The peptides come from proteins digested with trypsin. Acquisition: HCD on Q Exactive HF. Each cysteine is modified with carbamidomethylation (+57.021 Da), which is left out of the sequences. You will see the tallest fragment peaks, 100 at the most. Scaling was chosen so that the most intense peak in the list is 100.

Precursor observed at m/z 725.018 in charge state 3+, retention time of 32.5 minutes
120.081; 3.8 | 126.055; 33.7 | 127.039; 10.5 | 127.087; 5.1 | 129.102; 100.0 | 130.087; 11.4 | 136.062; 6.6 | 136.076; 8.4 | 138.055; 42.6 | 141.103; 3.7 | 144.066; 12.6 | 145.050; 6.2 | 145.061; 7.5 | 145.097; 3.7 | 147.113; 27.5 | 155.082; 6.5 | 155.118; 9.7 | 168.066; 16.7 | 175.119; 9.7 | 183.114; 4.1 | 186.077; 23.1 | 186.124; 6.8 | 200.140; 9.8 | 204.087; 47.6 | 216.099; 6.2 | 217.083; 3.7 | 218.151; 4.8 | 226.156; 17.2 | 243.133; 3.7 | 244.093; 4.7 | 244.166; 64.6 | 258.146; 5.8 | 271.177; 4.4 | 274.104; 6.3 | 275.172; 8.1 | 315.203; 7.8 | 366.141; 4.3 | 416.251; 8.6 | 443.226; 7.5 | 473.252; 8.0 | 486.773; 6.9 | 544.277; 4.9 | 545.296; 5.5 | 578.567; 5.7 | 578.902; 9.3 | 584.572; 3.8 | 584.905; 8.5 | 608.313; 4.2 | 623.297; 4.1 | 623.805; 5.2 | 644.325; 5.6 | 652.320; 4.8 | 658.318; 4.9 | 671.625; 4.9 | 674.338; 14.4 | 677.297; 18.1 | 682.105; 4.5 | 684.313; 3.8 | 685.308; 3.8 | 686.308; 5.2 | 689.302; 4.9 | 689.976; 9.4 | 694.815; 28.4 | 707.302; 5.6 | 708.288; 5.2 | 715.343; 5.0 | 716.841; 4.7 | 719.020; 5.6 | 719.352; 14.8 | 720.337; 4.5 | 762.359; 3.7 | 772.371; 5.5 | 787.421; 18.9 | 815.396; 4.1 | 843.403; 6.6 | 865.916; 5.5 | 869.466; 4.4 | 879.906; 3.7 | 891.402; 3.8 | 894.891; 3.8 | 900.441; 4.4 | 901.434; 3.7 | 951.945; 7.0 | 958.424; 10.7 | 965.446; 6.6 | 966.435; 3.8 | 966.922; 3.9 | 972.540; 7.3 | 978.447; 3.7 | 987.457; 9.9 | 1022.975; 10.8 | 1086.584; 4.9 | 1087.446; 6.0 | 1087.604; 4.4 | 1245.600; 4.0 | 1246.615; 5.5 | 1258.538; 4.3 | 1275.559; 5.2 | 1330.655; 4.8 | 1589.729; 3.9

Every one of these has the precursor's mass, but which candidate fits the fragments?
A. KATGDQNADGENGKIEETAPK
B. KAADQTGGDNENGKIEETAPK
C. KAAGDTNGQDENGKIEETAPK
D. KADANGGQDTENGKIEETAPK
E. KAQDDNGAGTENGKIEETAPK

The answer is C. b and y ions matched in the spectrum: 19 for A, 20 for B, 27 for C, 18 for D and 20 for E.

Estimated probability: 99%
Peak annotations: 147.113 [y1]; 244.166 [y2]; 315.203 [y3]; 416.251 [y4]; 545.296 [y5]; 674.338 [y6]; 787.421 [y7]; 972.540 [y9]; 486.773 [y9²⁺]; 1086.584 [y10]; 608.313 [y11²⁺]; 1330.655 [y12]; 815.396 [y15²⁺]; 865.916 [y16²⁺]; 951.945 [y18²⁺]; 987.457 [y19²⁺]; 1022.975 [y20²⁺]; 200.140 [b2]; 271.177 [b3]; 443.226 [b5]; 544.277 [b6]; 658.318 [b7]; 715.343 [b8]; 843.403 [b9]; 958.424 [b10]; 1258.538 [b13]; 965.446 [b19²⁺]; 129.102 [y1-H2O]; 130.087 [y1-NH3]; 226.156 [y2-H2O]; 978.447 [y19-H2O²⁺]; 183.114 [b2-NH3]; 127.087 [b3-H2O²⁺]; 685.308 [b14-NH3²⁺]; 719.020 [parent-H2O³⁺]; 719.352 [parent-NH3³⁺]; 244.093 [AGD internal]; 274.104 [GDT internal]